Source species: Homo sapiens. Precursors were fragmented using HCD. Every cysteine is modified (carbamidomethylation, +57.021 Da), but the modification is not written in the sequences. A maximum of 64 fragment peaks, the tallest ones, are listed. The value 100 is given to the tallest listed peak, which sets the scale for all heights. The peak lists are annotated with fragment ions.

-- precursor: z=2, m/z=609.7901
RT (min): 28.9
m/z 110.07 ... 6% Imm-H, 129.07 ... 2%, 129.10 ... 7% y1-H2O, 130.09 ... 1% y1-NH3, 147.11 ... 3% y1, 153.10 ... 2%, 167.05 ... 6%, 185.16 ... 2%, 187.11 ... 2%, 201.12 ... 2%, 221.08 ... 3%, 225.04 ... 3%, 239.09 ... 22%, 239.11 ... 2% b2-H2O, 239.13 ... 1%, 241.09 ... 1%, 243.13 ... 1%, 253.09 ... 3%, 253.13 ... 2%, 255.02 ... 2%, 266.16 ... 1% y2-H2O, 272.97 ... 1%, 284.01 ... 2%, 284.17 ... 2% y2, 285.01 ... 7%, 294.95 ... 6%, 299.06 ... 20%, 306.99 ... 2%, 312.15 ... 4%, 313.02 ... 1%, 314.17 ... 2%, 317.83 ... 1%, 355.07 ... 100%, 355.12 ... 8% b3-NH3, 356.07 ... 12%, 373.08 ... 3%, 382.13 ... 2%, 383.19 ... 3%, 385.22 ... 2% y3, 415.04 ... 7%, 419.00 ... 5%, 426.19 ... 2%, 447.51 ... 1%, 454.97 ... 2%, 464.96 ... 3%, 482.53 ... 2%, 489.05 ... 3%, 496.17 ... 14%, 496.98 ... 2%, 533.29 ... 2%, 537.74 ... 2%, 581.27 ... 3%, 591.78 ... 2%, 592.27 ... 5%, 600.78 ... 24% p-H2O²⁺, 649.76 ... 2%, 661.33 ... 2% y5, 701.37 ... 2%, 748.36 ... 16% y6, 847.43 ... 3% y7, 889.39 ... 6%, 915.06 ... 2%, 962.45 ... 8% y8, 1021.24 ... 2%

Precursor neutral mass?
1217.566 Da, found by subtracting 1.00728 from the m/z and multiplying the difference by 2.

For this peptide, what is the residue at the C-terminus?
Lysine [K].

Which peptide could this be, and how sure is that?
1) QQDVSEFTHK: firm, 99%

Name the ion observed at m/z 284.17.
Identity of m/z 284.17: y2 - the last 2 residues (HK), charge 1+.